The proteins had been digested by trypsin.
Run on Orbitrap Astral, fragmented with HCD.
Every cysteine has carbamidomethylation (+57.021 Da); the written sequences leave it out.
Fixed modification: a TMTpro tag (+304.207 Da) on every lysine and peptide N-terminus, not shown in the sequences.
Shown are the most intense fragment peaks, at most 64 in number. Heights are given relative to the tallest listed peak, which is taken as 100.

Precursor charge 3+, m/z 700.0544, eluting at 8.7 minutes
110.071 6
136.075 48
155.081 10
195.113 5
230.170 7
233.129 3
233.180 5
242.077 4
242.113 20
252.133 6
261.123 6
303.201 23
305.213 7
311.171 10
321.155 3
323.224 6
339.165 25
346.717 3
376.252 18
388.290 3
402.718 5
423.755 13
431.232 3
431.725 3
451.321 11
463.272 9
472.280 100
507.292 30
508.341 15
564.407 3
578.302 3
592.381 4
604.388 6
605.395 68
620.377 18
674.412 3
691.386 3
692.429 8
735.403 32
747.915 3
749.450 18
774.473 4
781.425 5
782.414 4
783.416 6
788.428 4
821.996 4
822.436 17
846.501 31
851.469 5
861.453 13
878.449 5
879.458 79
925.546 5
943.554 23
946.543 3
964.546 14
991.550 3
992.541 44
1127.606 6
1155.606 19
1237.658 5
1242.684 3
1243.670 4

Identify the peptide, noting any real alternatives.
1) AMLDSGIYPPGSPGK (firm, 99%)

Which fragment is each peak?
136.075 [imm. Y] | 155.081 [int PG] | 195.113 [int PP] | 233.129 [int YP-CO] | 242.113 [int PGS] | 252.133 [int PPG] | 261.123 [int YP] | 303.201 [y3^2] | 305.213 [whole tag] | 339.165 [int PPGS] | 346.717 [y4^2] | 376.252 [b1] | 423.755 [y6^2] | 431.232 [int GIYP] | 451.321 [y1] | 463.272 [y7-H2O^2] | 472.280 [y7^2] | 507.292 [b2] | 508.341 [y2] | 592.381 [a3] | 605.395 [y3] | 620.377 [b3] | 674.412 [y4-H2O] | 692.429 [y4] | 735.403 [b4] | 749.450 [y5] | 822.436 [b5] | 846.501 [y6] | 851.469 [a6] | 861.453 [b6-H2O] | 879.458 [b6] | 925.546 [y7-H2O] | 943.554 [y7] | 964.546 [a7] | 992.541 [b7] | 1127.606 [a8] | 1155.606 [b8]